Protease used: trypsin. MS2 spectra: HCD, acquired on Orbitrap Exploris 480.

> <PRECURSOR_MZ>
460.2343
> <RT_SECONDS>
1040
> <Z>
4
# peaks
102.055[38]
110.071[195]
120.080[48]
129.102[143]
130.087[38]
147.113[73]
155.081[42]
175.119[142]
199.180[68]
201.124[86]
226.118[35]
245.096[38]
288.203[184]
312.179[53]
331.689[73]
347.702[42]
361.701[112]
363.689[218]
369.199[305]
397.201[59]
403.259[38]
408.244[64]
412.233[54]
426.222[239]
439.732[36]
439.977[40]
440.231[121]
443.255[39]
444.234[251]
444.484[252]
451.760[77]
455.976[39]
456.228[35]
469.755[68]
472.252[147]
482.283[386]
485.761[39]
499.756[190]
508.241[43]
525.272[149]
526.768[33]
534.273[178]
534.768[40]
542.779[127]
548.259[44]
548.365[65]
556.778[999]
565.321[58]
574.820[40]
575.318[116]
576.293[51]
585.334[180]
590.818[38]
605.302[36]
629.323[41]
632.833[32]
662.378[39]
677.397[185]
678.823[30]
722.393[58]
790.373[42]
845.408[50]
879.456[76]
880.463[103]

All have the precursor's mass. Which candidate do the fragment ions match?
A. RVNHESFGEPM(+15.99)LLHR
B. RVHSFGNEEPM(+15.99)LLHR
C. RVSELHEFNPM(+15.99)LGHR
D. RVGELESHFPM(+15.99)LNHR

Result: C, RVSELHEFNPM(+15.99)LGHR. Series b and y, matched ions: 2 for A, 2 for B, 16 for C and 4 for D.

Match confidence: 0.99
Peak identities: 556.778 (b9++), 482.283 (y4+), 369.199 (y3+), 444.484 (precursor-CH4SO++++ isotope), 444.234 (precursor-CH4SO++++), 426.222 (b7++), 363.689 (y6++), 110.071 (immonium H), 499.756 (b8++), 585.334 (b5+), 472.252 (b4+), 175.119 (y1+), 361.701 (b6++), 331.689 (y6-CH4SO++), 565.321 (y5-CH4SO+), 722.393 (b6+), 312.179 (y2+), 120.080 (b2-NH3++), 548.259 (b9-NH3++), 629.323 (y5+), 662.378 (y6-CH4SO+), 455.976 (precursor-NH3++++), 245.096 (PM(+15.99) internal), 102.055 (immonium E), 605.302 (b10++), 456.228 (y11+++), 678.823 (b11++)